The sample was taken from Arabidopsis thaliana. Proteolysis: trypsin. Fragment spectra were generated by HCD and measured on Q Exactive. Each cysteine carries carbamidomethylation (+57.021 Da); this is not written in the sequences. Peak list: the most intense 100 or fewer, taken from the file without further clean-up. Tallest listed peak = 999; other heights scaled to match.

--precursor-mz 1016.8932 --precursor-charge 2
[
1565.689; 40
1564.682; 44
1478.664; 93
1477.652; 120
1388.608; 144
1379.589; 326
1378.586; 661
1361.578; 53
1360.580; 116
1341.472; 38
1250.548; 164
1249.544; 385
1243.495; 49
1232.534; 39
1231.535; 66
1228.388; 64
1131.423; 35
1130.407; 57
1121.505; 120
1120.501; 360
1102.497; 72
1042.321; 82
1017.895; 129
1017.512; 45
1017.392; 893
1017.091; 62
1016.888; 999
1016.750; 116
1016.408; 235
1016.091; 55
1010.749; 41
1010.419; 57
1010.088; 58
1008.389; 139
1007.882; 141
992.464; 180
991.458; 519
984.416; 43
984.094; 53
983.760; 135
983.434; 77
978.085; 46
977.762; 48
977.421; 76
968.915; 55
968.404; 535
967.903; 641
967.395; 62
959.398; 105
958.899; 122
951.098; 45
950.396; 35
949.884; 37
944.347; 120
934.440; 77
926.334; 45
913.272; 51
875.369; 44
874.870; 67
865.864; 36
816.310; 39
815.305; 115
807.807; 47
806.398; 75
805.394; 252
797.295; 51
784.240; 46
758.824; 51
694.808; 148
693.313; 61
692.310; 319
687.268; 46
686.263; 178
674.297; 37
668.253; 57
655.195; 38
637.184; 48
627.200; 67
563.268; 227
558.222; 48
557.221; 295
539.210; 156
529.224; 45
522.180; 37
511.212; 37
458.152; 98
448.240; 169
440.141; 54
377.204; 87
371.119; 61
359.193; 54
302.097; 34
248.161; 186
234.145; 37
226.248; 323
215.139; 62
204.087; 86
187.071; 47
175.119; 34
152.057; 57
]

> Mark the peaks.
y2: 248.161
y3: 377.204
y4: 448.240
y5: 563.268
y6: 692.310
y7: 805.394
y8: 934.440
y9: 991.458
y10: 1120.501
y11: 1249.544
y12: 1378.586
y13: 1477.652
y14: 1564.682
b2: 187.071
b3: 302.097
b6: 655.195
b7: 784.240
b9: 1042.321
b11: 1228.388
b12: 1341.472
y3-H2O: 359.193
y6-H2O: 674.297
y10-H2O: 1102.497
y11-H2O: 1231.535
y12-H2O: 1360.580
y16-H3PO4 2+: 874.870
b4-H3PO4: 371.119
b5-H3PO4: 458.152
b6-H3PO4: 557.221
b6-H2O: 637.184
b7-H3PO4: 686.263
b8-H3PO4: 815.305
b9-H3PO4: 944.347
b11-H3PO4: 1130.407
b12-H3PO4: 1243.495
a6: 627.200
precursor-H3PO4 2+: 967.903
precursor-H2O 2+: 1007.882
precursor 2+: 1016.888
b6-H3PO4 iso1: 558.222
b7-H3PO4 iso1: 687.268
y6 iso1: 693.313
y7 iso1: 806.398
b8-H3PO4 iso1: 816.310
y16-H3PO4 2+ iso1: 875.369
precursor-H3PO4 2+ iso1: 968.404
y9 iso1: 992.464
precursor-H2O 2+ iso1: 1008.389
precursor 2+ iso1: 1017.392
precursor 2+ iso2: 1017.895
y10 iso1: 1121.505
y11-H2O iso1: 1232.534
y11 iso1: 1250.548
y12-H2O iso1: 1361.578
y12 iso1: 1379.589
y13 iso1: 1478.664
y14 iso1: 1565.689

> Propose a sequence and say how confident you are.
GEDS(+79.97)SVEEEGEIEDAETK 95%; GEDSS(+79.97)VEEEGEIEDAETK 5%

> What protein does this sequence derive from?
AAA-ATPase At1g43910 (At1g43910, Q9LP11), residues 454 to 471; the same sequence is also encoded elsewhere (other genes: 2).

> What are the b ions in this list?
b2, b3, b6, b7, b9, b11 and b12.